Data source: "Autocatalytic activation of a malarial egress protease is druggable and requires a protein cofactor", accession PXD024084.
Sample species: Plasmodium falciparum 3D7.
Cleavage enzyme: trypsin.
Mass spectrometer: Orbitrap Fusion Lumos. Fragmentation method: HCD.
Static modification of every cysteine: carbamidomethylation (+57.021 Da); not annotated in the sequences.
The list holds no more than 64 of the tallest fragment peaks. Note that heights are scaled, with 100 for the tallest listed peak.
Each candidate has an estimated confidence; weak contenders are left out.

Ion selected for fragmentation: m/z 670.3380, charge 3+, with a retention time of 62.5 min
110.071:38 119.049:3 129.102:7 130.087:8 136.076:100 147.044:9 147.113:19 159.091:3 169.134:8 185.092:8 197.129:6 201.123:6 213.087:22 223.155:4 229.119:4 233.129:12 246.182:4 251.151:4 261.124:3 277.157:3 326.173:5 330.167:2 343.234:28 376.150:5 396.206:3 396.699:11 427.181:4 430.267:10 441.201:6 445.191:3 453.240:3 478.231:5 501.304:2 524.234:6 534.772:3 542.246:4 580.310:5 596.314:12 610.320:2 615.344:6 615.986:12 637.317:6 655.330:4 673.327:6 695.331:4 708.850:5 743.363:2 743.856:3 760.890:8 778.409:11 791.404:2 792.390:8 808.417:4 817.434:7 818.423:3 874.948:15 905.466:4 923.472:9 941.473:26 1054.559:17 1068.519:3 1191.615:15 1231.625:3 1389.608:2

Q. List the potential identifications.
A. YPDIN[Deamidated]TIHIYYNASPVK
How sure: 95%

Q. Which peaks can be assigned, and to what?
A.
* 147.113 = y(1)
* 246.182 = y(2)
* 343.234 = y(3)
* 430.267 = y(4)
* 501.304 = y(5)
* 615.344 = y(6)
* 778.409 = y(7)
* 941.473 = y(8)
* 1054.559 = y(9)
* 1191.615 = y(10)
* 596.314 = y(10)^2
* 760.890 = y(13)^2
* 817.434 = y(14)^2
* 874.948 = y(15)^2
* 923.472 = y(16)^2
* 615.986 = y(16)^3
* 261.124 = b(2)
* 376.150 = b(3)
* 478.231 = b(8)^2
* 534.772 = b(9)^2
* 129.102 = y(1)-H2O
* 130.087 = y(1)-NH3
* 233.129 = a(2)
* 169.134 = int PV-CO
* 185.092 = int SP
* 197.129 = int PV
* 201.123 = int DI-CO
* 213.087 = int PD
* 223.155 = int IH-CO
* 229.119 = int DI
* 251.151 = int IH
* 277.157 = int IY
* 326.173 = int PDI
* 330.167 = int IN[Deamidated]T
* 441.201 = int PDIN[Deamidated]
* 445.191 = int DIN[Deamidated]T
* 542.246 = int PDIN[Deamidated]T
* 655.330 = int PDIN[Deamidated]TI
* 110.071 = imm H
* 136.076 = imm Y